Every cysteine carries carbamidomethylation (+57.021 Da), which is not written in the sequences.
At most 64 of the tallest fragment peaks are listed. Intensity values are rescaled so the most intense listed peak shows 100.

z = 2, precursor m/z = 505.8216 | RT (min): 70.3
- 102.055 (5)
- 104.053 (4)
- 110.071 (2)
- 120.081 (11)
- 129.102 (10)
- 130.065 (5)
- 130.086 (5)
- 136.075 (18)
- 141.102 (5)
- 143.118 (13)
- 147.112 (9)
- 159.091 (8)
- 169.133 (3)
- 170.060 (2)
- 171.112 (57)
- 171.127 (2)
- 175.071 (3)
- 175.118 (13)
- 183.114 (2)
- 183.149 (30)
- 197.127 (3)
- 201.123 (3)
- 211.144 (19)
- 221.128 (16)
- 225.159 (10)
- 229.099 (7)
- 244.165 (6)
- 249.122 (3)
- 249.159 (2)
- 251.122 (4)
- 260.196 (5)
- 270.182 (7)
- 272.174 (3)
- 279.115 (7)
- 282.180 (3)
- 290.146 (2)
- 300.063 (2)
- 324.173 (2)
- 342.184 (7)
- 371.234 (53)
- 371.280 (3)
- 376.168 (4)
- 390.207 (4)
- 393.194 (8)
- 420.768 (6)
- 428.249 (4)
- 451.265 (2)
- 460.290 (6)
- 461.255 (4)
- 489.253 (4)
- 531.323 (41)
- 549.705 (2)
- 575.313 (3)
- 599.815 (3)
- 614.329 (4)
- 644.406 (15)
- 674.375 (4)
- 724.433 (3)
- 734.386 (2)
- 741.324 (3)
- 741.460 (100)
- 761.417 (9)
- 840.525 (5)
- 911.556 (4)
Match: VAVPIAATLR 99%
Modifications: none; Theoretical neutral mass: 1009.6284 Da; Precursor mass error: +0.2 ppm; Share of listed intensity explained: 61%; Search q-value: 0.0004; Precursor neutral mass: 1009.629 Da
What each peak is:
- 102.055 (5) "?"
- 104.053 (4) "?"
- 110.071 (2) "?"
- 120.081 (11) "?"
- 129.102 (10) "?"
- 130.065 (5) "?"
- 130.086 (5) "?"
- 136.075 (18) "?"
- 141.102 (5) "?"
- 143.118 (13) "a2"
- 147.112 (9) "?"
- 159.091 (8) "?"
- 169.133 (3) "internal VP-CO"
- 170.060 (2) "?"
- 171.112 (57) "b2"
- 171.127 (2) "?"
- 175.071 (3) "?"
- 175.118 (13) "y1"
- 183.114 (2) "?"
- 183.149 (30) "internal PI-CO"
- 197.127 (3) "internal VP"
- 201.123 (3) "?"
- 211.144 (19) "internal PI"
- 221.128 (16) "?"
- 225.159 (10) "?"
- 229.099 (7) "?"
- 244.165 (6) "?"
- 249.122 (3) "?"
- 249.159 (2) "?"
- 251.122 (4) "?"
- 260.196 (5) "?"
- 270.182 (7) "b3"
- 272.174 (3) "?"
- 279.115 (7) "?"
- 282.180 (3) "internal PIA"
- 290.146 (2) "?"
- 300.063 (2) "?"
- 324.173 (2) "?"
- 342.184 (7) "?"
- 371.234 (53) "y7^2+"
- 371.280 (3) "?"
- 376.168 (4) "?"
- 390.207 (4) "?"
- 393.194 (8) "?"
- 420.768 (6) "y8^2+"
- 428.249 (4) "?"
- 451.265 (2) "?"
- 460.290 (6) "y4"
- 461.255 (4) "?"
- 489.253 (4) "?"
- 531.323 (41) "y5"
- 549.705 (2) "?"
- 575.313 (3) "?"
- 599.815 (3) "?"
- 614.329 (4) "?"
- 644.406 (15) "y6"
- 674.375 (4) "?"
- 724.433 (3) "y7-NH3"
- 734.386 (2) "?"
- 741.324 (3) "?"
- 741.460 (100) "y7"
- 761.417 (9) "?"
- 840.525 (5) "y8"
- 911.556 (4) "?"

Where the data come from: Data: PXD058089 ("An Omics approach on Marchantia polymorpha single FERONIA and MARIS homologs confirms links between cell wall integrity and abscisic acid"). Sample source (organism): Marchantia polymorpha. Conditions of this sample: run type: fraction series; material: thallus with rhizoids; pooled conditions: Tak-1, Tak-2, Mpfer-1, Mpmri-1; extract: strong cation exchange fractionation; fraction: SCX fraction 7. The protease here was trypsin. The spectra come from Q Exactive Plus, and fragmentation was by HCD.